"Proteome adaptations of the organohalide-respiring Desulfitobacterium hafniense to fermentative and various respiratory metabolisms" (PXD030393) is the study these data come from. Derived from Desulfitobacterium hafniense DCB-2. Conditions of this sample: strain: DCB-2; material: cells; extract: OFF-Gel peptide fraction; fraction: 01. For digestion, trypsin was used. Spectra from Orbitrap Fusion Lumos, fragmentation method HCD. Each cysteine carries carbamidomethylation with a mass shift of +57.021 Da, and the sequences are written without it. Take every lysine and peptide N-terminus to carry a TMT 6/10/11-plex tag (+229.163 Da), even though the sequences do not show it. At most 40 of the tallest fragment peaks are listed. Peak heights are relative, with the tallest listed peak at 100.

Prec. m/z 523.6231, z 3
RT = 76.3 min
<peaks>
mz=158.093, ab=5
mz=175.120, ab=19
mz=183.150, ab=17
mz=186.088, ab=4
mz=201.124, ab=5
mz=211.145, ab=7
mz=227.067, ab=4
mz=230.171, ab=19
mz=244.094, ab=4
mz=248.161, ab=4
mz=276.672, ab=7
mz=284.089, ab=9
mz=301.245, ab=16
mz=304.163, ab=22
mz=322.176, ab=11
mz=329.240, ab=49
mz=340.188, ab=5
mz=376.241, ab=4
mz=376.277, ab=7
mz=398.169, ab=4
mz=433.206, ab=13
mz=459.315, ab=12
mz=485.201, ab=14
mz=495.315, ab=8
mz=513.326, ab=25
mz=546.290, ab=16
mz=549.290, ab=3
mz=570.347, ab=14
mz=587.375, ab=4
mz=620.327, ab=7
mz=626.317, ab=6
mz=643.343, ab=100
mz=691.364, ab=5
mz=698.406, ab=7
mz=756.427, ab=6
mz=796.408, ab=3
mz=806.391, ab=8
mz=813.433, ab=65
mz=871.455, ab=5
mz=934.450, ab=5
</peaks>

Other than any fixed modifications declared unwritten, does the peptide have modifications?
Modifications to report: none.

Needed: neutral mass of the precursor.
Taking the proton mass 1.00728 off the m/z and then multiplying by 3 gives 1567.847 Da.

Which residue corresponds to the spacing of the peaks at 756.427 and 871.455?
The step is 115.028; aspartate (D) has residue mass 115.027 and matches it.

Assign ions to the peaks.
y1 at 175.12, y2 at 304.16, y3 at 433.21, y4 at 546.29, y5 at 643.34, y5 2+ at 322.18, y6 at 756.43, y7 at 871.46, b1 at 329.24, b3 at 513.33, b4 at 570.35, b5 at 698.41, b6 at 813.43, y1-NH3 at 158.09, y5-NH3 at 626.32, b3-H2O at 495.32, b6-NH3 at 796.41, a1 at 301.25, IP-CO internal at 183.15, GQ internal at 186.09, IP internal at 211.15, QD internal at 244.09, PIE internal at 340.19, PSGQD internal at 485.20, intact tag at 230.17

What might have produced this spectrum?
{"VPSGQDIPIEER": "99%"}

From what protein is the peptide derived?
Methylthioribose-1-phosphate isomerase (mtnA, B8FRM1), residues 276 to 287.